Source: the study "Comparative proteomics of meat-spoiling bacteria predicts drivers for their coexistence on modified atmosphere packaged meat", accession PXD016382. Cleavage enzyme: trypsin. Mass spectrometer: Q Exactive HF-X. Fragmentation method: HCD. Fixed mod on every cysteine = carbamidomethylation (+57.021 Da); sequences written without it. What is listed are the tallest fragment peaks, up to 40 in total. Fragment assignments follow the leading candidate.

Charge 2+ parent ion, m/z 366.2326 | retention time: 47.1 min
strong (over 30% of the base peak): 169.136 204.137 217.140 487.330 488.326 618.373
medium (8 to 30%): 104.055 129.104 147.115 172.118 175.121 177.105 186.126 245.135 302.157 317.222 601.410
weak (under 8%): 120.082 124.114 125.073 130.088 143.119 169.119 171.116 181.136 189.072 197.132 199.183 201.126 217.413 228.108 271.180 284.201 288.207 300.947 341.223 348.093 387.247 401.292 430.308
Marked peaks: 104.055 imm(M) | 129.104 y1-18 | 130.088 y1-17 | 143.119 internal GL-28 | 147.115 y1 | 171.116 internal GL | 186.126 y2-18 | 189.072 internal MG | 204.137 y2 | 217.140 a2 | 245.135 b2 | 284.201 internal GLL | 302.157 b3 | 317.222 y3 | 341.223 internal GLLG | 430.308 y4 | 487.330 y5 | 618.373 y6
Proposed sequence: LMGLLGK
Match probability: 99%
PTMs: none; Elemental formula: C33H62N8O8S; Precursor mass error: +13.0 ppm; Intensity explained: 59%; Bonds covered: 6 of 6; Organism: Carnobacterium maltaromaticum; Measured neutral mass: 730.451 Da; Order taken from the database: none